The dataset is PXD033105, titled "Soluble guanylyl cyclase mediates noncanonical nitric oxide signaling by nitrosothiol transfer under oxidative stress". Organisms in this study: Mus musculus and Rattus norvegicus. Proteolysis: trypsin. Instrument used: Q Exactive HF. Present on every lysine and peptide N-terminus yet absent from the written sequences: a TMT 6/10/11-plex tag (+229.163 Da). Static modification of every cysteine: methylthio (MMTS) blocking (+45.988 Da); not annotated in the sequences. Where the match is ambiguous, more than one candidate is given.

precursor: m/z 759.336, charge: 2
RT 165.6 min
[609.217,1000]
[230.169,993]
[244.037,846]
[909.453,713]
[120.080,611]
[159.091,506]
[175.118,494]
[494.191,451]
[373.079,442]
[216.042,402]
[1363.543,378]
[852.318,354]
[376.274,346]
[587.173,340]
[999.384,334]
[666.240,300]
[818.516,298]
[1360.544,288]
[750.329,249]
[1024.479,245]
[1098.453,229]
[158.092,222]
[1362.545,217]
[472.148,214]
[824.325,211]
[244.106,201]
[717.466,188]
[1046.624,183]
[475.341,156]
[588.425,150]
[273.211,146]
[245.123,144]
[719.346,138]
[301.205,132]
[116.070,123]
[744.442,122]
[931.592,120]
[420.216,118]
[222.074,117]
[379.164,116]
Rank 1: CDDGWFVGTSR
Confidence in the match: confident, 99%
Theoretical neutral mass: 1516.6642 Da
Matched intensity: 58%
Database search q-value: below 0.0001
Stretches of unproven order: G8-S10
Ions assigned: 120.080 is immonium F; 158.092 is y1-NH3; 159.091 is immonium W; 175.118 is y1; 230.169 is intact tag; 244.106 is internal-GW; 245.123 is y2-NH3; 379.164 is b1; 420.216 is y4; 494.191 is b2; 609.217 is b3; 666.240 is b4; 750.329 is p-H2O(2+); 824.325 is a5; 852.318 is b5; 909.453 is y8; 999.384 is b6; 1024.479 is y9; 1098.453 is b7